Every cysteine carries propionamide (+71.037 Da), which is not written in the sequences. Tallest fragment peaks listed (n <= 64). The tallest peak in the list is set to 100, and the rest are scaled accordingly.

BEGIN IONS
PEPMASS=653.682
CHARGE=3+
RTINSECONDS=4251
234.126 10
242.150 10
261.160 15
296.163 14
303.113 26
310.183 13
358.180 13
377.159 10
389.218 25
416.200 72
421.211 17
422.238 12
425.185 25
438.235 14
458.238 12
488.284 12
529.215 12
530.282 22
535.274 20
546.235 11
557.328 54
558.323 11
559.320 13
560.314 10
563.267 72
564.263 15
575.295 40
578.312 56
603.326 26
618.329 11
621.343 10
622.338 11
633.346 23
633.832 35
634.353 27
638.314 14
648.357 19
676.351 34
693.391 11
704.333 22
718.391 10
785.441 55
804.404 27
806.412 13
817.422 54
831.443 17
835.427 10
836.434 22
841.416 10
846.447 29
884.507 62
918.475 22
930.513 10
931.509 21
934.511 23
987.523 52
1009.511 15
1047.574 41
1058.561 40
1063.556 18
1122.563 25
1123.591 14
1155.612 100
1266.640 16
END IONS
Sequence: CQLFIQPAGILEHQYK
Estimated probability: 99%
Other candidates: none
Mods: only the fixed ones | Protein match: Intermembrane lipid transfer protein VPS13C (VPS13C, Q709C8) | Location: 2588-2603 | Taxon: Homo sapiens | Order not fixed by the main ion series: C1-Q2, Q14-K16
Assignments:
242.150,internal QL
261.160,internal LF
303.113,b2
389.218,internal QLF
416.200,b3
421.211,y3-17
438.235,y3
535.274,a4
546.235,b4-17
563.267,b4
575.295,y4
578.312,y10^2
633.346,y11-18^2
633.832,y11-17^2
648.357,a5
676.351,b5
704.333,y5
804.404,b6
817.422,y6
930.513,y7
987.523,y8
1058.561,y9
1155.612,y10
1266.640,y11-17

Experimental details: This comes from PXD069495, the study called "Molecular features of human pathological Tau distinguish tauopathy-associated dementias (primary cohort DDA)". The sample was obtained from Homo sapiens. Cleaved with trypsin. The mass spectrometer used for acquisition was timsTOF Pro.